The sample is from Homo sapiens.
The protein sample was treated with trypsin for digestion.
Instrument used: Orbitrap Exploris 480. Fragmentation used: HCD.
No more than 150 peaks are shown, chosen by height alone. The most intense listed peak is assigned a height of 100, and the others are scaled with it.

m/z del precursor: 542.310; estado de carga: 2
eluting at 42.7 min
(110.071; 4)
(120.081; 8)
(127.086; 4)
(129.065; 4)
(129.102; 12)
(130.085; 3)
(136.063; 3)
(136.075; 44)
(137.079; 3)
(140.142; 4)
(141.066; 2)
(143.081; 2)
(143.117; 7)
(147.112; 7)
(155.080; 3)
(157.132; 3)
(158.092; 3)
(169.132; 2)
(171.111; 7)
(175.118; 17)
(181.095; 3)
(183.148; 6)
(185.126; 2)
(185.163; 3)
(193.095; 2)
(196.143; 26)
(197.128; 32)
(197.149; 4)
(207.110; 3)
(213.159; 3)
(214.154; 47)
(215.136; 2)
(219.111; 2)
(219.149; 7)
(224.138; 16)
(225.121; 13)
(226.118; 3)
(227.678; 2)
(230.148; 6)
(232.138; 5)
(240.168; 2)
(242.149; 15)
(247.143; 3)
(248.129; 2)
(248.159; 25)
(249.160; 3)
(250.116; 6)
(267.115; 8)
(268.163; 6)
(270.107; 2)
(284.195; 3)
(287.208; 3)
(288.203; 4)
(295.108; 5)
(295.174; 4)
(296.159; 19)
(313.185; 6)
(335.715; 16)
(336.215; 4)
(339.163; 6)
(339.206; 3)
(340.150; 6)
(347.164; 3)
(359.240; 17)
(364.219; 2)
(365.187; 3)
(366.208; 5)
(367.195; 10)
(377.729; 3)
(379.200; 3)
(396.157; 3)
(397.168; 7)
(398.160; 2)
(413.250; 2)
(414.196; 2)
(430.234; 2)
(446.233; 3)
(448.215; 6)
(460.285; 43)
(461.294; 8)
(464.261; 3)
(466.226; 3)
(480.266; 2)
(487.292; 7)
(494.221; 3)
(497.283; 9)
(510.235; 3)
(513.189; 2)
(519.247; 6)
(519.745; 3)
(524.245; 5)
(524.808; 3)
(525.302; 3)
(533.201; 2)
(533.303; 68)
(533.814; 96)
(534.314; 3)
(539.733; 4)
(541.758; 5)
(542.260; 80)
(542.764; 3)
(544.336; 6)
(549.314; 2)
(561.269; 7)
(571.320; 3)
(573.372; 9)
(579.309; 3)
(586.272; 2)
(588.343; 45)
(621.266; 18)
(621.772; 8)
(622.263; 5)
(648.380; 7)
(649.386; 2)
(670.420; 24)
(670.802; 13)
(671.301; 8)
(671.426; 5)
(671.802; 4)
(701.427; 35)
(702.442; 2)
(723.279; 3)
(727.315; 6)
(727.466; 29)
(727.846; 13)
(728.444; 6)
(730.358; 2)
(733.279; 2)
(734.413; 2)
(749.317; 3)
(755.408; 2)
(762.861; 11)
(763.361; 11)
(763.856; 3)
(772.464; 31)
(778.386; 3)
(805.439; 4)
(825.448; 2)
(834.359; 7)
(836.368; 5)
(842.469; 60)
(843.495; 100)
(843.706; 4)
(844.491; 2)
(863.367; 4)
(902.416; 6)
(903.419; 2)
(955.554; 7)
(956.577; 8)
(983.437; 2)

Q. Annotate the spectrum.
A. y1 (175.118) | y2 (288.203) | y3 (359.240) | y4 (460.285) | y5 (573.372) | y6 (670.420) | y6++ (335.715) | y8 (842.469) | y9 (955.554) | b2 (242.149) | b4 (414.196) | y1-NH3 (158.092) | y8-NH3 (825.448) | b2-H2O (224.138) | b2-NH3 (225.121) | b3-H2O (339.163) | b3-NH3 (340.150) | b4-NH3 (397.168) | b5-NH3 (494.221) | a2 (214.154) | precursor-H2O++ (533.303) | internal GPI (268.163) | internal DGP (270.107) | y6++ 13C (336.215) | y6 13C (671.426)

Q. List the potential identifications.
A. {"QLDGPITALR": "99%"}

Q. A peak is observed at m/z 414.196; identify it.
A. The annotation at m/z 414.196 is b4, which stands for the first 4 residues (QLDG), charge 1+.